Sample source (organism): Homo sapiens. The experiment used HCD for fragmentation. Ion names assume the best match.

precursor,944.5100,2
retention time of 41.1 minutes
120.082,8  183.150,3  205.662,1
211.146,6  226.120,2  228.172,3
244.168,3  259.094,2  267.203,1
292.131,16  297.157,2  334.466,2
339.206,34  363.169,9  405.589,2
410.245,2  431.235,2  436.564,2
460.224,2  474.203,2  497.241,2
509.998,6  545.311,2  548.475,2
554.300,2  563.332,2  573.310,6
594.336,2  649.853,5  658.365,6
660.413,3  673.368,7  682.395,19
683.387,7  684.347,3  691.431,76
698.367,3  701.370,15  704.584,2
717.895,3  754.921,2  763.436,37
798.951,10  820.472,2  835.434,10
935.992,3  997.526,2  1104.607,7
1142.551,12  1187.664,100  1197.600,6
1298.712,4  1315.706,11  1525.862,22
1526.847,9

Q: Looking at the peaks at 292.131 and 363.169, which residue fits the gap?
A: The interval measures 71.038 and matches alanine (A), residue mass 71.037.

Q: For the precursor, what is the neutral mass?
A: Neutral mass = 2 × (m/z − 1.00728) = 1887.005 Da.

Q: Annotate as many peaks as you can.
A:
y2 +PK	244.17
y6	691.43
y7 +E	820.47
y11	1187.66
y11(2+)	594.34
y12(2+) +Q	658.37
y14 +PL	1525.86
y14(2+)	763.44
y15(2+) +A	798.95
b3 +SGF	292.13
b4 +A	363.17
b5 +P	460.22
b6 +L	573.31
b7 +Q	701.37
b10 +PQA	997.53
b12 +AE	1197.60
y12-NH3(2+)	649.85
y14-NH3(2+)	754.92
b7-NH3	684.35
a6	545.31
internal PL-CO	183.15
internal PL	211.15
internal QP	226.12
internal PQA	297.16
internal PLQ	339.21
internal APLQ	410.25
internal PQAAE	497.24
immonium F	120.08

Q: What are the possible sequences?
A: SGFAPLQPQAAEPPPRPK, probability 0.90